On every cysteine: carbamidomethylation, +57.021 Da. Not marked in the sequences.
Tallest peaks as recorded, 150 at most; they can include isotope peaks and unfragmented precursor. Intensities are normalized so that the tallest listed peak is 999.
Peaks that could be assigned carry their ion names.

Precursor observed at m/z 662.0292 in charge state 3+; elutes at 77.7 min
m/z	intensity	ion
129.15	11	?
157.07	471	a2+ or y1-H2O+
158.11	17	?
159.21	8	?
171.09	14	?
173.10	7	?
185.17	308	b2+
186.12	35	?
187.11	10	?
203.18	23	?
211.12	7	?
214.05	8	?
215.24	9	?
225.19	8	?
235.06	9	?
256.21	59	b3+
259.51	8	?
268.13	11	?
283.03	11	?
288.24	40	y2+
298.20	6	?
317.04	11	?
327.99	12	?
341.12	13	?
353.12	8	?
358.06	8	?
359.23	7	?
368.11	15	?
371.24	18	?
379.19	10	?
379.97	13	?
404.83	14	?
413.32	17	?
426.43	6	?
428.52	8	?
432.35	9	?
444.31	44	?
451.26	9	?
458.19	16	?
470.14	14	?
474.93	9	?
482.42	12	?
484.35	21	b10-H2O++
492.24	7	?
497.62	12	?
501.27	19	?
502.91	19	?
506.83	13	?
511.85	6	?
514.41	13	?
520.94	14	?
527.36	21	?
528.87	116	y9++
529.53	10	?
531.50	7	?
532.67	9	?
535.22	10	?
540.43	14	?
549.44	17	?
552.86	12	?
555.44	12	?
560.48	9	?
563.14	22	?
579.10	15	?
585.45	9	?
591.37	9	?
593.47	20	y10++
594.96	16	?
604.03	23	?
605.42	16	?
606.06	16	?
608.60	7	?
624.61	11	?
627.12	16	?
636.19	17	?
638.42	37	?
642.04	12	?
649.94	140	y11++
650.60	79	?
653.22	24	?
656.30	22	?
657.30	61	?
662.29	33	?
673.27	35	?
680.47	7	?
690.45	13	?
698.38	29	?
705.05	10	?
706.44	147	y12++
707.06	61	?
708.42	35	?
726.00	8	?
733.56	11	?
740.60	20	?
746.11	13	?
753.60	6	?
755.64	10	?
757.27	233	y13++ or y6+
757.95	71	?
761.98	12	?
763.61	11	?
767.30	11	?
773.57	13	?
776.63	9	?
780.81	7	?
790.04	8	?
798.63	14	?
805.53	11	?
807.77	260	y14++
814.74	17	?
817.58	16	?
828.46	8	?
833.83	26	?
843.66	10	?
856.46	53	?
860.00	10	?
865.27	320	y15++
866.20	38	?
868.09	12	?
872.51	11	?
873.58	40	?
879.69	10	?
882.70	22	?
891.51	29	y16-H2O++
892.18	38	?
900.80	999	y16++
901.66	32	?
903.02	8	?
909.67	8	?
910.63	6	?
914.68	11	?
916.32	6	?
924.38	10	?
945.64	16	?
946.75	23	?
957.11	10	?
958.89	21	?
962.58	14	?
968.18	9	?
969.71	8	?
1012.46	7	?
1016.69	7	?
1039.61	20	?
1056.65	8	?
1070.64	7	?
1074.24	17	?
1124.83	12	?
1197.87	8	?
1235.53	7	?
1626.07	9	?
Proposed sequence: ALADTTILEGLETPDRLR [secure]
Calculated mass: 1983.0637 Da | Precursor mass error: +1.1 ppm | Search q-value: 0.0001 | From protein: 1-deoxy-D-xylulose-5-phosphate synthase (dxs, A0A2N9ATQ0)

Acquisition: This sample is of Methylorubrum extorquens PA1 origin. Sample conditions: strain: PA1; material: bacterial cells. Proteins were proteolysed with trypsin. The spectra come from Orbitrap Fusion, and fragmentation was by HCD. The fragment scans are low resolution (about ±0.5 m/z).